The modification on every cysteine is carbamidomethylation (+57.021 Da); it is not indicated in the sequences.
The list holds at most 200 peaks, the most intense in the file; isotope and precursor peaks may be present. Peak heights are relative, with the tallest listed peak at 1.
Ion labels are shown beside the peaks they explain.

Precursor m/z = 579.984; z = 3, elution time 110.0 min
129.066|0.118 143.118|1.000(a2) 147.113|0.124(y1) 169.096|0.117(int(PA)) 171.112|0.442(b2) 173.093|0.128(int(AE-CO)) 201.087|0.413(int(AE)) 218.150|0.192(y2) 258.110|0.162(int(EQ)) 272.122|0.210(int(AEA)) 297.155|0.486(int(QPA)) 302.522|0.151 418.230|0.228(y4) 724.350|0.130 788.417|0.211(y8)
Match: GIEQPAQLIAEAVAEAK
Reliability: 90%
Chemical formula: C76H128N20O26 | Theoretical neutral mass: 1736.9309 Da | Matched intensity: 90% | Backbone bonds with an ion: 5 of 16 | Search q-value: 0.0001 | Precursor neutral mass: 1736.930 Da | Stretches of unproven order: G1-I2, E3-I9, A10-V13, A14-E15

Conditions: The biological source of the sample is Microbacterium sp. LEw-1055. Experimental condition: strain: Viu22. Enzyme used for proteolysis: trypsin. Spectrometer: Q Exactive HF.